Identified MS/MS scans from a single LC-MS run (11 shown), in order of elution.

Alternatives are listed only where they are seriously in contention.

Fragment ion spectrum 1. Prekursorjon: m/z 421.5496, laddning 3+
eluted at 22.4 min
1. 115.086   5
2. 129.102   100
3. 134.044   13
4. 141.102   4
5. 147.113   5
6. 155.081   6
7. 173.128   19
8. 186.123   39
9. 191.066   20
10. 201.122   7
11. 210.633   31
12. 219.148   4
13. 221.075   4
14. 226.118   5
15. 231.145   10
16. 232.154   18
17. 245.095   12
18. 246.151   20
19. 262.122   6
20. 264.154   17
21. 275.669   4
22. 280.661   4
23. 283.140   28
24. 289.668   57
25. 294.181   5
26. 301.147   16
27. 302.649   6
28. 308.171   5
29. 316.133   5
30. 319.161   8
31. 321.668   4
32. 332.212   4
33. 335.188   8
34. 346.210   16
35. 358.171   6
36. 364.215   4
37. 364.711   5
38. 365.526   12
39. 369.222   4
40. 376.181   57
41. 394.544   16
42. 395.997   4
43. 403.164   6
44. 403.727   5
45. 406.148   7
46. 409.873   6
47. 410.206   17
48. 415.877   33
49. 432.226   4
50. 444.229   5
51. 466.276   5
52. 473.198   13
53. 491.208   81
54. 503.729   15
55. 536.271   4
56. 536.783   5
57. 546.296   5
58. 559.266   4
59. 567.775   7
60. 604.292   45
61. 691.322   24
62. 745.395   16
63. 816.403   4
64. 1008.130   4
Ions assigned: b2^2+ 129.102, y1 134.044, internal-SL-CO 173.128, internal-GK 186.123, y2 191.066, internal-SL 201.122, internal-PM[Oxidation] 245.095, y3-H2O 301.147, y6^2+ 302.649, internal-PM[Oxidation]A 316.133, y3 319.161, b6-NH3^2+ 321.668, y4-H2O 358.171, y4 376.181, internal-PM[Oxidation]AS 403.164, precursor-NH3^3+ 415.877, internal-KPM[Oxidation]A 444.229, y5-H2O 473.198, y5 491.208, y10^2+ 503.729, y11-NH3^2+ 559.266, y11^2+ 567.775, y6 604.292, y7 691.322
Suggested sequence: KKPM[Oxidation]ASLDGKGD (confident)
Monoisotopic mass: 1261.6336 Da
Mass error: -5.3 ppm
Share of listed intensity explained: 58%
Bond coverage: 9 of 11
Protein match: Leucine-rich repeats and immunoglobulin-like domains protein 1 (LRIG1, Q96JA1)
Neutral mass: 1261.627 Da

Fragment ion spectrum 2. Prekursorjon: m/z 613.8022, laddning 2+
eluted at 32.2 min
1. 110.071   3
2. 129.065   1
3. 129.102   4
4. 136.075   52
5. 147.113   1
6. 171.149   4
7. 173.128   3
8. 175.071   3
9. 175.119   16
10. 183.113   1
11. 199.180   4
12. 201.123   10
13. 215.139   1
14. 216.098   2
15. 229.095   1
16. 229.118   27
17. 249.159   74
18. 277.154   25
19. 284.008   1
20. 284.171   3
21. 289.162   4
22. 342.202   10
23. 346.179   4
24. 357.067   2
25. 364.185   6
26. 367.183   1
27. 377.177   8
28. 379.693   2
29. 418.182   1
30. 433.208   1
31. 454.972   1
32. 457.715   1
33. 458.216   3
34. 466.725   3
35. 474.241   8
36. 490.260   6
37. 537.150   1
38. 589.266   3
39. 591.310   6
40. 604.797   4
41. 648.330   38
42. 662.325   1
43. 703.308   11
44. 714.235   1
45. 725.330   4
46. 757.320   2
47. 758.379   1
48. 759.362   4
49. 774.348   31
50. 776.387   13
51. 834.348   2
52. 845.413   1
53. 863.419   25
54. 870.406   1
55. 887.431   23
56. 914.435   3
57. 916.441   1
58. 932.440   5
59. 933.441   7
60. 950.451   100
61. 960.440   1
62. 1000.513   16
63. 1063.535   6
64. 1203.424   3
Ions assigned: immonium Y 136.075, internal-LS-CO 173.128, internal-SS 175.071, y1 175.119, internal-LS-H2O 183.113, internal-LS 201.123, internal-TL 215.139, internal-SQ 216.098, a2 249.159, b2 277.154, b3-H2O 346.179, b3 364.185, y3 377.177, y7-H2O^2+ 379.693, b4-H2O 433.208, y9-H2O^2+ 466.725, y4 490.260, y5 591.310, precursor-H2O^2+ 604.797, y6 648.330, y7-H2O 758.379, y7-NH3 759.362, y7 776.387, y8-H2O 845.413, y8 863.419, y9-H2O 932.440, y9 950.451, y10 1063.535
Suggested sequence: YLSSQGTLSDR (confident)
Monoisotopic mass: 1225.5939 Da
Mass error: -3.3 ppm
Share of listed intensity explained: 69%
Bond coverage: 9 of 10
Protein match: Leucine-rich repeats and immunoglobulin-like domains protein 1 (LRIG1, Q96JA1)
Neutral mass: 1225.590 Da

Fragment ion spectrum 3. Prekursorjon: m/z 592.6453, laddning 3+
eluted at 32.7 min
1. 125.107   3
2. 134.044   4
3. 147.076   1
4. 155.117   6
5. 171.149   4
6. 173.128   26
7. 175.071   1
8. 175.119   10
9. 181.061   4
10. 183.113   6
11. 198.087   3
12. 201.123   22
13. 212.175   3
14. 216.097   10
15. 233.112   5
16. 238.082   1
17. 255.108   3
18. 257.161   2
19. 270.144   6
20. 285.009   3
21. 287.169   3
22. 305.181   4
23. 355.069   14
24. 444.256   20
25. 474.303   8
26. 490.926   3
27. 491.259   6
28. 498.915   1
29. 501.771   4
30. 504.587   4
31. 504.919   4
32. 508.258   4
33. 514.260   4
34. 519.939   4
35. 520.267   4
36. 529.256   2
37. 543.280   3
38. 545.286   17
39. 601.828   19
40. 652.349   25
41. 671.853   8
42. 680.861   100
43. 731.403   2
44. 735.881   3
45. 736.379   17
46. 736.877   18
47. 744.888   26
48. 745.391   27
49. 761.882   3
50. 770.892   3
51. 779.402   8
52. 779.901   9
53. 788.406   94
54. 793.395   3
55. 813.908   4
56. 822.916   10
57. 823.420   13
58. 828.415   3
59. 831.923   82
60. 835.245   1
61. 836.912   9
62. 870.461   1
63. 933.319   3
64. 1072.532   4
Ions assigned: internal-SS-CO 147.076, a2 173.128, internal-SS 175.071, y1 175.119, b2-H2O 183.113, internal-SQ-H2O 198.087, b2 201.123, internal-SQ 216.097, y2-NH3 257.161, b3-H2O 270.144, y7^2+ 444.256, y4 474.303, y8^2+ 501.771, b10-H2O^2+ 514.260, y9^2+ 545.286, y10^2+ 601.828, y11^2+ 652.349, y12-H2O^2+ 671.853, y12^2+ 680.861, y6 731.403, y13-H2O^2+ 735.881, y13-NH3^2+ 736.379, y13-NH3^2+ M+1 736.877, y13^2+ 744.888, y13^2+ M+1 745.391, y14-H2O^2+ 779.402, y14-H2O^2+ M+1 779.901, y14^2+ 788.406, y15-H2O^2+ 822.916, y15-H2O^2+ M+1 823.420, y15^2+ 831.923, y9-NH3 1072.532
Suggested sequence: LSSQGTLSDRQETVVR (confident)
Monoisotopic mass: 1774.9173 Da
Mass error: -1.8 ppm
Share of listed intensity explained: 83%
Bond coverage: 12 of 15
Protein match: Leucine-rich repeats and immunoglobulin-like domains protein 1 (LRIG1, Q96JA1)
Neutral mass: 1774.914 Da

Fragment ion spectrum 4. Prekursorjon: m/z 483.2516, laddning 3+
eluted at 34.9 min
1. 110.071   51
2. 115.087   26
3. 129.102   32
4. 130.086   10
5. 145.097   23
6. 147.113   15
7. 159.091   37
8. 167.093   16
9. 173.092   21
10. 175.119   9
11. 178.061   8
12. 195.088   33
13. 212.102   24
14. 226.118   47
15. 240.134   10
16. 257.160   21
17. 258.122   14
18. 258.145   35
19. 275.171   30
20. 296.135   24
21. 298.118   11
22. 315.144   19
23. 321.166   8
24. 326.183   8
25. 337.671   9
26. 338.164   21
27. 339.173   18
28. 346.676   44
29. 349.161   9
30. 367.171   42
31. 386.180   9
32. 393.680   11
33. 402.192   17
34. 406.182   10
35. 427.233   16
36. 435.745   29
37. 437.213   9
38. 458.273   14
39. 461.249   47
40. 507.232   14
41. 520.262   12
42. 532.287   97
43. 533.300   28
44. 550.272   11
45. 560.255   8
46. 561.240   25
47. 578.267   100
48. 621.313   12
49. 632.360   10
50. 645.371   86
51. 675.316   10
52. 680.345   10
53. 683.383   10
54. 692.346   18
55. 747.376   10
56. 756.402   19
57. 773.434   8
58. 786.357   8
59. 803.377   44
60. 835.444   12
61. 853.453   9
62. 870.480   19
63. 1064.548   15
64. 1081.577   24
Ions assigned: immonium H 110.071, y1-H2O 129.102, y1-NH3 130.086, a2 145.097, y1 147.113, immonium W 159.091, internal-GH-CO 167.093, b2 173.092, internal-GH 195.088, b3-H2O 212.102, internal-PQ 226.118, y2-H2O 257.160, internal-AW 258.122, y2-NH3 258.145, y2 275.171, internal-TGH 296.135, internal-WQ 315.144, b7^2+ 338.164, b4-H2O 349.161, b4 367.171, internal-AWQ 386.180, b8-NH3^2+ 393.680, b8^2+ 402.192, internal-GHPN 406.182, y7-NH3^2+ 427.233, y7^2+ 435.745, internal-PNPQ 437.213, y3 461.249, y4 532.287, a6 550.272, b6-H2O 560.255, b6-NH3 561.240, b6 578.267, y5 645.371, b7 675.316, y12-NH3^2+ 680.345, y6-NH3 756.402, y6 773.434, b8-NH3 786.357, b8 803.377, y7-NH3 853.453, y7 870.480, y9-NH3 1064.548, y9 1081.577
Suggested sequence: ATGHPNPQIAWQK (confident)
Monoisotopic mass: 1446.7368 Da
Mass error: -2.6 ppm
Share of listed intensity explained: 80%
Bond coverage: 9 of 12
Protein match: Leucine-rich repeats and immunoglobulin-like domains protein 1 (LRIG1, Q96JA1)
Neutral mass: 1446.733 Da

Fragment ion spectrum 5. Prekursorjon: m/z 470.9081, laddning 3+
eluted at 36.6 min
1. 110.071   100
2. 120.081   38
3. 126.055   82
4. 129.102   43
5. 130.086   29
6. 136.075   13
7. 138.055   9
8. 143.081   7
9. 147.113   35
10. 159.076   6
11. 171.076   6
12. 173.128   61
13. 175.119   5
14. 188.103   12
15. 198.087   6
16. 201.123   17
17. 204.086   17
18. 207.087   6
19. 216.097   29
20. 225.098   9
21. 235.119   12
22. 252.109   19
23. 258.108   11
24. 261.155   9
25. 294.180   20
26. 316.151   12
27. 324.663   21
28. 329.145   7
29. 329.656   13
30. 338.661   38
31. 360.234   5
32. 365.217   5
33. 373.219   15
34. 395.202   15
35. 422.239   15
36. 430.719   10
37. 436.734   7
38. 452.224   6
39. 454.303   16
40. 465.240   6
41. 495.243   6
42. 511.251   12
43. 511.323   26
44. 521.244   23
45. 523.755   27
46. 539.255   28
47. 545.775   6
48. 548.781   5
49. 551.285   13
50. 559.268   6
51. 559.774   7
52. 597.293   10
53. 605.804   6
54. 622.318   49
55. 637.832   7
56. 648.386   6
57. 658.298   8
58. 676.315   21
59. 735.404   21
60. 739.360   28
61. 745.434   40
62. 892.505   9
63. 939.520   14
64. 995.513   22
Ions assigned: immonium H 110.071, immonium F 120.081, y1-H2O 129.102, y1-NH3 130.086, y1 147.113, internal-SI-CO 173.128, internal-SI 201.123, internal-SH-H2O 207.087, internal-SH 225.098, b2 252.109, internal-AEG 258.108, y2 294.180, internal-AEGA 329.145, b6-H2O^2+ 329.656, b6^2+ 338.661, y3 365.217, b7^2+ 395.202, y4 422.239, b8^2+ 430.719, y8^2+ 436.734, b4 452.224, b9^2+ 495.243, b5-H2O 521.244, b10^2+ 523.755, b5 539.255, y5 551.285, b11^2+ 559.268, b11^2+ M+1 559.774, y6 622.318, b6-H2O 658.298, b6 676.315, y7 735.404
Suggested sequence: HNSISHIAEGAFK (confident)
Monoisotopic mass: 1409.7052 Da
Mass error: -1.9 ppm
Share of listed intensity explained: 60%
Bond coverage: 10 of 12
Protein match: Leucine-rich repeats and immunoglobulin-like domains protein 1 (LRIG1, Q96JA1)
Neutral mass: 1409.702 Da

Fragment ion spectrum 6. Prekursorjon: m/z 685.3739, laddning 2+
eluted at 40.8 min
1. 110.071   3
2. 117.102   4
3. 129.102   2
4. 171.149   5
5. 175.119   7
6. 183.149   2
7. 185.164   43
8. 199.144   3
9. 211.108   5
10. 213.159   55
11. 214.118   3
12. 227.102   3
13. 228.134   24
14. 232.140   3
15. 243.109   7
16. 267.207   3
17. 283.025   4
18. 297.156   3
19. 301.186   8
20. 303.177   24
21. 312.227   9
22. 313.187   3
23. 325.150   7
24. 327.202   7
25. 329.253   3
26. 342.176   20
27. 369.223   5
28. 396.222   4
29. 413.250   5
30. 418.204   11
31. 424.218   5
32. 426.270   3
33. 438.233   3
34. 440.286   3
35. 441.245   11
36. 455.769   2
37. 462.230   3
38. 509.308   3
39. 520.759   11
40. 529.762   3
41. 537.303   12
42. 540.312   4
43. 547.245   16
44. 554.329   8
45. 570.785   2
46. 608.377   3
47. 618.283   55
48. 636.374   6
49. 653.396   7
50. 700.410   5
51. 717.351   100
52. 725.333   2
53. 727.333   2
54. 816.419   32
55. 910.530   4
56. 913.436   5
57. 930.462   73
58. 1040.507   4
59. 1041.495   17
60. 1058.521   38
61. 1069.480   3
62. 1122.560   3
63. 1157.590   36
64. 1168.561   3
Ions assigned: internal-VV-CO 171.149, y1 175.119, a2 185.164, internal-VV 199.144, b2 213.159, internal-NV 214.118, internal-VQ 228.134, y2 232.140, internal-QN 243.109, y3 303.177, b3 312.227, internal-NVV 313.187, internal-VVQ 327.202, internal-VQN 342.176, y4 418.204, b4 440.286, internal-VVQN 441.245, y10-H2O^2+ 520.759, y10^2+ 529.762, b5-NH3 537.303, y5 547.245, b5 554.329, y11-NH3^2+ 570.785, y6 618.283, b6-NH3 636.374, b6 653.396, y7 717.351, y8 816.419, y9-NH3 913.436, y9 930.462, y10-H2O 1040.507, y10-NH3 1041.495, y10 1058.521, y11 1157.590
Suggested sequence: LVVQNVVAEDAGR (confident)
Monoisotopic mass: 1368.7361 Da
Mass error: -2.1 ppm
Share of listed intensity explained: 85%
Bond coverage: 11 of 12
Protein match: Leucine-rich repeats and immunoglobulin-like domains protein 1 (LRIG1, Q96JA1)
Neutral mass: 1368.733 Da

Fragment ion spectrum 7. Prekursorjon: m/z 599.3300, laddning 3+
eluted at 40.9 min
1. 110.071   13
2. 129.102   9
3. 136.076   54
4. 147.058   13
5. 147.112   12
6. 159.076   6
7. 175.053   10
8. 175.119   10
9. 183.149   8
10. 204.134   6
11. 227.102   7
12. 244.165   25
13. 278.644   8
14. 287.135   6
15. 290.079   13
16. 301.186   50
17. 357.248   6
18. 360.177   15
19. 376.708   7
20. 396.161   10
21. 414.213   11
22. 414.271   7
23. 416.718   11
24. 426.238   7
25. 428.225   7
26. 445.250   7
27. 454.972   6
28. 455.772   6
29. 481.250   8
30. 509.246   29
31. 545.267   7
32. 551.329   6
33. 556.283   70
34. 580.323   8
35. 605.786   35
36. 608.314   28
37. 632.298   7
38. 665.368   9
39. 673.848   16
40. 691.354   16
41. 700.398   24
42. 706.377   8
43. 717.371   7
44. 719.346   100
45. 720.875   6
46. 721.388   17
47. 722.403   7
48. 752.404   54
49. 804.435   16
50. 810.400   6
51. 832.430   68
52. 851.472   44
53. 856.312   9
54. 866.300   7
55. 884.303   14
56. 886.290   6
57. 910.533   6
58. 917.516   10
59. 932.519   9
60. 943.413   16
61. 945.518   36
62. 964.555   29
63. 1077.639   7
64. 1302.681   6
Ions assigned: immonium H 110.071, y1-H2O 129.102, immonium Y 136.076, y1 147.112, y2 244.165, b5^2+ 278.644, y3 357.248, b6^2+ 360.177, y7^2+ 376.708, internal-SNGH 396.161, b7^2+ 416.718, y8^2+ 426.238, b4 428.225, y5 551.329, b5 556.283, y6 665.368, a6 691.354, b6 719.346, y7 752.404, a7 804.435, b7 832.430, y8 851.472, a8 917.516, b8 945.518, y9 964.555, y10 1077.639, b12 1302.681
Suggested sequence: RAEAQYLLVSNGHLPK (confident)
Monoisotopic mass: 1794.9741 Da
Mass error: -3.3 ppm
Share of listed intensity explained: 59%
Bond coverage: 12 of 15
Protein match: Leucine-rich repeats and immunoglobulin-like domains protein 1 (LRIG1, Q96JA1)
Neutral mass: 1794.968 Da

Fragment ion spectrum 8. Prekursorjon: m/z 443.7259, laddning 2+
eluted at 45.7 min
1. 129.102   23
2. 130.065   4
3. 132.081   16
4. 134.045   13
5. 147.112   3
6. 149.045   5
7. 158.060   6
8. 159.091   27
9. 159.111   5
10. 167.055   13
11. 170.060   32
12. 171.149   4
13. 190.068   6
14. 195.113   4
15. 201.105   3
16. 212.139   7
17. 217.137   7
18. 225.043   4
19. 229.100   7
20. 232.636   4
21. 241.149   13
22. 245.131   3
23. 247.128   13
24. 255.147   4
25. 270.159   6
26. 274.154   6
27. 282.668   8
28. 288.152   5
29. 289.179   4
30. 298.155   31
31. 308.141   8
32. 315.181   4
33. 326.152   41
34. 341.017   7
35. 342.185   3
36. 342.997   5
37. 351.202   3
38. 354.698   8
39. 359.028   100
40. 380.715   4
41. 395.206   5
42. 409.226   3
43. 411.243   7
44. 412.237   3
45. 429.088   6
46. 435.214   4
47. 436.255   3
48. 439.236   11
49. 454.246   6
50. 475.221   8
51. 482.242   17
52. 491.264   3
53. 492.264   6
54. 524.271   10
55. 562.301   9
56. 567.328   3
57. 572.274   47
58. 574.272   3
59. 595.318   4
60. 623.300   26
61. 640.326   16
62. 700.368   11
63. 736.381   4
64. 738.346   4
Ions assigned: y1 134.045, immonium W 159.091, y2 247.128, b4^2+ 255.147, b2-NH3 298.155, b2 315.181, internal-PPM 326.152, internal-PMI 342.185, b3-NH3 395.206, b3 412.237, precursor-NH3^2+ 435.214, internal-PPMI 439.236, internal-KPPM 454.246, y4 475.221, b4-NH3 492.264, y5 572.274, b5-NH3 623.300, b5 640.326, y6 700.368, b6-NH3 736.381
Suggested sequence: WKPPMID (confident)
Monoisotopic mass: 885.4419 Da
Mass error: -5.2 ppm
Share of listed intensity explained: 41%
Bond coverage: 6 of 6
Neutral mass: 885.437 Da

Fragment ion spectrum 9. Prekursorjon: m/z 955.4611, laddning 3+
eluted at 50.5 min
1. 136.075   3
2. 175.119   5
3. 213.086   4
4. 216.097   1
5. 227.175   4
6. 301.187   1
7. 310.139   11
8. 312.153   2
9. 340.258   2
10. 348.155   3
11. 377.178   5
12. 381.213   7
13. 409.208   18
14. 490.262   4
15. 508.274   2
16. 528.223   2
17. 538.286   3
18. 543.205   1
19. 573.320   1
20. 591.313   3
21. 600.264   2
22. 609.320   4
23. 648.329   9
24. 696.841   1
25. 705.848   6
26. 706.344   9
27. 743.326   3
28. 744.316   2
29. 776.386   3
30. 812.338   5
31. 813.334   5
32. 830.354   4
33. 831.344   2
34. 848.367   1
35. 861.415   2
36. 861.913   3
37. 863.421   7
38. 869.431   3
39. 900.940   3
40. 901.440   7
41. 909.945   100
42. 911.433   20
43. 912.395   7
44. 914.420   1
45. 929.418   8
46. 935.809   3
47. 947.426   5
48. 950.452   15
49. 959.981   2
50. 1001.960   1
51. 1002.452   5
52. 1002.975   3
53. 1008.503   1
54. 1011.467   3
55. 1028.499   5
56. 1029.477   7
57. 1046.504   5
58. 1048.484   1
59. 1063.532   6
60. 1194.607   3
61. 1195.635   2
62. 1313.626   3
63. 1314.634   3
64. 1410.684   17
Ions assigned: immonium Y 136.075, y1 175.119, internal-PD 213.086, internal-TN 216.097, internal-PPD 310.139, internal-PDV 312.153, internal-PSY 348.155, y3 377.178, internal-VPPD 409.208, y4 490.262, y5 591.313, b6-H2O 600.264, y6 648.329, y13-H2O^2+ 696.841, y13^2+ 705.848, y13^2+ M+1 706.344, y7 776.386, b8-H2O 830.354, b8-NH3 831.344, b8 848.367, y16^2+ 861.415, y16^2+ M+1 861.913, y8 863.421, y17-H2O^2+ 900.940, y17-NH3^2+ 901.440, y17^2+ 909.945, b9-H2O 929.418, b9 947.426, y9 950.452, b10-H2O 1028.499, b10-NH3 1029.477, b10 1046.504, y10 1063.532, y12 1313.626, y12 M+1 1314.634, y13 1410.684
Suggested sequence: SVTNTDETVVPPDVPSYLSSQGTLSDR (confident)
Monoisotopic mass: 2863.3723 Da
Mass error: -3.8 ppm
Share of listed intensity explained: 75%
Bond coverage: 15 of 26
Protein match: Leucine-rich repeats and immunoglobulin-like domains protein 1 (LRIG1, Q96JA1)
Neutral mass: 2863.361 Da

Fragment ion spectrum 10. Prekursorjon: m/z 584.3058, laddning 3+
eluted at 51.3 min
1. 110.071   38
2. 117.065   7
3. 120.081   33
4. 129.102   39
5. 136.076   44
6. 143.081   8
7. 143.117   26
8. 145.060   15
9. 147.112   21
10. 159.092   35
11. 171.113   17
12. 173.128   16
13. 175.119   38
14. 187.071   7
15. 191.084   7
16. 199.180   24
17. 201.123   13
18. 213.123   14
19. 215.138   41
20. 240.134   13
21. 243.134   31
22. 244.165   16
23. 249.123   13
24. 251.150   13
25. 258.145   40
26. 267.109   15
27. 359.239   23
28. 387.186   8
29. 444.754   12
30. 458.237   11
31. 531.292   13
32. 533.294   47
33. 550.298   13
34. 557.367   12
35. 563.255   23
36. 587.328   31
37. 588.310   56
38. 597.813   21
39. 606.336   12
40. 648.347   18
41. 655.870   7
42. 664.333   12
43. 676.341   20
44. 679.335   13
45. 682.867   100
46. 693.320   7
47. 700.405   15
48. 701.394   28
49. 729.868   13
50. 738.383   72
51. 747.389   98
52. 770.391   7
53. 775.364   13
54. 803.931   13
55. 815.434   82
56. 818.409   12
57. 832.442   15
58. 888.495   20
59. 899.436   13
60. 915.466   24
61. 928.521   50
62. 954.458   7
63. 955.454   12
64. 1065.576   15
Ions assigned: immonium H 110.071, a2 117.065, internal-GL-CO 143.117, b2 145.060, internal-GL 171.113, y1 175.119, internal-EG 187.071, internal-LE-CO 215.138, b3-H2O 240.134, internal-LE 243.134, internal-HL 251.150, b3 258.145, internal-EH 267.109, y3 359.239, b4 387.186, y5 531.292, y10^2+ 533.294, y6 588.310, y11^2+ 597.813, y13^2+ 682.867, y7 701.394, y14-H2O^2+ 738.383, y14^2+ 747.389, y15^2+ 803.931, y8 815.434, y16^2+ 832.442, y9 928.521, y10 1065.576
Suggested sequence: SGLEGLEHLNLGGN[Deamidated]AIR (confident)
Monoisotopic mass: 1749.9010 Da
Mass error: -3.1 ppm
Share of listed intensity explained: 61%
Bond coverage: 13 of 16
Protein match: Leucine-rich repeats and immunoglobulin-like domains protein 1 (LRIG1, Q96JA1)
Neutral mass: 1749.896 Da

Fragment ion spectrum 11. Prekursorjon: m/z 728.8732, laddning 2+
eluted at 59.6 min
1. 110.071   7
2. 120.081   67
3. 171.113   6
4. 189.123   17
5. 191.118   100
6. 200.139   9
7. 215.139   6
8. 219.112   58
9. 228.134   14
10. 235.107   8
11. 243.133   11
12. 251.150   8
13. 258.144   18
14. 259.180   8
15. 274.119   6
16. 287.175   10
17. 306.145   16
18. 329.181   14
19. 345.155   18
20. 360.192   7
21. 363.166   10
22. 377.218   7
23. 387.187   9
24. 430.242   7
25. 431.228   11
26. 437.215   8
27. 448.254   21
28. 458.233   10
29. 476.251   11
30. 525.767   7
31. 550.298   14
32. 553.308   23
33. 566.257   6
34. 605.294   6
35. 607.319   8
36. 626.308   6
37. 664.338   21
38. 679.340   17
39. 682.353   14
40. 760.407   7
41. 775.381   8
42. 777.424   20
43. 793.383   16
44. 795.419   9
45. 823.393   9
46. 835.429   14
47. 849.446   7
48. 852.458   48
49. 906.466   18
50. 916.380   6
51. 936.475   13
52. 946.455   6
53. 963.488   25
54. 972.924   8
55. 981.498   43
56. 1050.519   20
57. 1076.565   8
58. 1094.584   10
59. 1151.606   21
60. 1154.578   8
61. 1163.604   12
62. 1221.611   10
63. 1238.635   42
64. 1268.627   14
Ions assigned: immonium H 110.071, immonium F 120.081, y2-H2O 171.113, y2 189.123, a2 191.118, internal-LN-CO 200.139, internal-LE-CO 215.139, b2 219.112, internal-LN 228.134, internal-FS 235.107, internal-LE 243.133, internal-HL 251.150, internal-SGL 258.144, b3 306.145, b4-H2O 345.155, b4 363.166, internal-SGLE 387.187, internal-GLEH 437.215, a5 448.254, b5 476.251, y5 553.308, b6 605.294, b12-NH3^2+ 626.308, y6-H2O 664.338, y6 682.353, y7-H2O 777.424, y8-NH3 835.429, y8 852.458, y9-H2O 963.488, y9 981.498, y10-H2O 1076.565, y10 1094.584, y11 1151.606, b11 1154.578, y12-NH3 1221.611, y12 1238.635, b12 1268.627
Suggested sequence: AFSGLEGLEHLNLG (confident)
Monoisotopic mass: 1455.7358 Da
Mass error: -2.7 ppm
Share of listed intensity explained: 73%
Bond coverage: 9 of 13
Protein match: Leucine-rich repeats and immunoglobulin-like domains protein 1 (LRIG1, Q96JA1)
Neutral mass: 1455.732 Da

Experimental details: The sample was obtained from Homo sapiens. Fragmented using HCD.